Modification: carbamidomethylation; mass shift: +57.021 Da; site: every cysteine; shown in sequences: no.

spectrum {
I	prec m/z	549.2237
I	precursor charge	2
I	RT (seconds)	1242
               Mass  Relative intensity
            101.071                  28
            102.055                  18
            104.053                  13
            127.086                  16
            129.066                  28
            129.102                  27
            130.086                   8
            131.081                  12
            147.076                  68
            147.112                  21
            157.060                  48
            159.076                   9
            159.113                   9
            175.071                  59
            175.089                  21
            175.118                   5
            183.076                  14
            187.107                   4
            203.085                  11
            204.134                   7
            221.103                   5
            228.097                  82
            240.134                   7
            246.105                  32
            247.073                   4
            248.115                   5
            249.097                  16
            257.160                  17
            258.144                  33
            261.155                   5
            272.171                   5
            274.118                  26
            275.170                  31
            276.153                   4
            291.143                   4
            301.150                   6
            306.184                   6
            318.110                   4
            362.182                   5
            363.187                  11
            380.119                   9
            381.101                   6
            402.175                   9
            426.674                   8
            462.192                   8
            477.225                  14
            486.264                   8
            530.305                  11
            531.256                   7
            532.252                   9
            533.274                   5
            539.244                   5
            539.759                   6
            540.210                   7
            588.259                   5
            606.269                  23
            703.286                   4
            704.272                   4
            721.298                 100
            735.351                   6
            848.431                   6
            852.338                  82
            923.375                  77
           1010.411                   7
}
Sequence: SSAMDENSEK
Confidence in the match: 99%
Mods: none; Monoisotopic mass: 1096.4343 Da; Matched intensity: 71%; Observed mass: 1096.433 Da
Assigned peaks: 102.055 (imm. E), 104.053 (imm. M), 129.102 (y1-H2O), 130.086 (y1-NH3), 131.081 (internal SA-CO), 147.076 (a2), 147.112 (y1), 157.060 (b2-H2O), 159.076 (internal SA), 175.071 (b2), 175.089 (internal AM-CO), 203.085 (internal AM), 228.097 (b3-H2O), 246.105 (b3), 247.073 (internal MD), 258.144 (y2-H2O), 276.153 (y2), 318.110 (internal AMD), 363.187 (y3), 426.674 (y7²⁺), 462.192 (y8²⁺), 477.225 (y4), 540.210 (precursor-H2O²⁺), 588.259 (y5-H2O), 606.269 (y5), 703.286 (y6-H2O), 704.272 (y6-NH3), 721.298 (y6), 852.338 (y7), 923.375 (y8), 1010.411 (y9)

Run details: Organism(s): Homo sapiens. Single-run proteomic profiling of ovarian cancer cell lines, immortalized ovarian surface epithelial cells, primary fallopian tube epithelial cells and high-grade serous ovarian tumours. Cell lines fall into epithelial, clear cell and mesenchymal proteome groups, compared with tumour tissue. Experimental condition: material: primary fallopian tube epithelial cells. Digested with trypsin. Acquired with HCD fragmentation.